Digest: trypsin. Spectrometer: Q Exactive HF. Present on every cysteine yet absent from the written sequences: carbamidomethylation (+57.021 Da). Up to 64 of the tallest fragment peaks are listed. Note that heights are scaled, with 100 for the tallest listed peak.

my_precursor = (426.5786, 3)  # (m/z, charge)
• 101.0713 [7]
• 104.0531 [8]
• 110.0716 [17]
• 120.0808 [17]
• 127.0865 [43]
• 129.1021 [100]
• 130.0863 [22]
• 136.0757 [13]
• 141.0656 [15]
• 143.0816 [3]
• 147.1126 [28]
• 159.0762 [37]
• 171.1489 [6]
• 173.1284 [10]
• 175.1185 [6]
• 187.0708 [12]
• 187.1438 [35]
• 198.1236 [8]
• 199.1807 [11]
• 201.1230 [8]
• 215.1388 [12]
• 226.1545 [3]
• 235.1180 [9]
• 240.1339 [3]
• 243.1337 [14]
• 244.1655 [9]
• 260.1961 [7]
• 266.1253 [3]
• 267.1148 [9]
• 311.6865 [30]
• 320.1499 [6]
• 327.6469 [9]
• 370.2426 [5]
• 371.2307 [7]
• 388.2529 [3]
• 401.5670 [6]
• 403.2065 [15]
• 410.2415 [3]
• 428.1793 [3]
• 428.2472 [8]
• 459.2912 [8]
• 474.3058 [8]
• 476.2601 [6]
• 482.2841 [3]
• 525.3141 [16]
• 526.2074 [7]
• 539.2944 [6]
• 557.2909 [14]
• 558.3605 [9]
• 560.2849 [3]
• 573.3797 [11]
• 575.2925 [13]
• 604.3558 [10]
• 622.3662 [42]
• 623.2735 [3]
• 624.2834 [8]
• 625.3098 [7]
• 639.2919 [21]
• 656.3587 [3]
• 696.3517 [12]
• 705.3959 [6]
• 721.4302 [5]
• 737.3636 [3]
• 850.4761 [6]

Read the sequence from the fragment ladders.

The neutral mass of the precursor (m/z 426.5786, 3+) is 1276.714 Da.

y series, read from the C-terminus, starting from water plus a proton (19.018):
y1 147.1126: +128.0948 = K
y2 260.1961: +113.0835 = L/I
y3 388.2529: +128.0568 = Q
y4 525.3141: +137.0612 = H
y5 622.3662: +97.0521 = P
y6 721.4302: +99.0640 = V
y7 850.4761: +129.0459 = E
From the final y ion to the whole peptide (MH+): 427.25 = a gap, left open

The b series goes from the N-terminus, and its starting value is a proton (1.007):
b 187.0708: +186.0635 = perhaps W, or A + D, or E + G (order unknown)
b 428.2472: +241.1764 = perhaps K + L/I (order unknown)
b 557.2909: +129.0437 = E
b 656.3587: +99.0678 = V

So far the sequence reads <186.0635><241.1764>EVPHQLK, with masses in place of the unread parts. L stands for leucine or isoleucine, which have the same mass.

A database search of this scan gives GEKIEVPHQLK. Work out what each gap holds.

GE accounts for the 186.0635 gap (calc. 186.064).
KI accounts for the 241.1764 gap (calc. 241.179).
The whole peptide comes to 1276.714 Da, against 1276.714 measured.

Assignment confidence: high, 99%
Labelled peaks: 101.0713 is immonium Q, 110.0716 is immonium H, 129.1021 is y1-H2O, 130.0863 is y1-NH3, 147.1126 is y1, 159.0762 is a2, 187.0708 is b2, 260.1961 is y2, 311.6865 is y5^2, 370.2426 is y3-H2O, 371.2307 is y3-NH3, 388.2529 is y3, 410.2415 is b4-H2O, 428.2472 is b4, 476.2601 is int. PHQL, 482.2841 is y8^2, 525.3141 is y4, 557.2909 is b5, 622.3662 is y5, 656.3587 is b6, 721.4302 is y6, 850.4761 is y7